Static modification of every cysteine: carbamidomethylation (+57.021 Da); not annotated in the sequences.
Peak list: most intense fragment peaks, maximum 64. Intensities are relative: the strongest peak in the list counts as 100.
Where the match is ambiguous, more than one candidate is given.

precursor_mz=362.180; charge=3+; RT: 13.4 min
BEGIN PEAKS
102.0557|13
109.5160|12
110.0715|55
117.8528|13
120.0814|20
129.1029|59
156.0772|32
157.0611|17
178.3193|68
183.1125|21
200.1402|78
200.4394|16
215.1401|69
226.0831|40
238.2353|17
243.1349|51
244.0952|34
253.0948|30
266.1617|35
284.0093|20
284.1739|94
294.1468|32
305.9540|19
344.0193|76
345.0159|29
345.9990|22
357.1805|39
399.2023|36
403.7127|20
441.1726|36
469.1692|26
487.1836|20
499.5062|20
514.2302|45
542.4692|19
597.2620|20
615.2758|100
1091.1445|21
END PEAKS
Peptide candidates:
  LENITDDHK - firm
PTMs: none
Calculated monoisotopic mass: 1083.5197 Da
Matched intensity: 47%
Bonds covered: 6 of 8
Taxon: Homo sapiens
Observed mass: 1083.518 Da
Stretches of unproven order: L1-E2, H8-K9
Ions assigned:
284.1739: y2 +HK
399.2023: y3 +D
514.2302: y4 +D
615.2758: y5 +T
243.1349: b2 +LE
357.1805: b3 +N
129.1029: y1-H2O
266.1617: y2-H2O
597.2620: y5-H2O
215.1401: a2
469.1692: int(TDDH)
102.0557: imm. E
110.0715: imm. H

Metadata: Species sampled: Homo sapiens. Recorded for this sample: strain: HepG2; material: cell lysate; extract: biotinylated RNA probe streptavidin pull-down; fraction: gel band 05. Protease for the digest: trypsin. The instrument in this experiment was Orbitrap Fusion Lumos.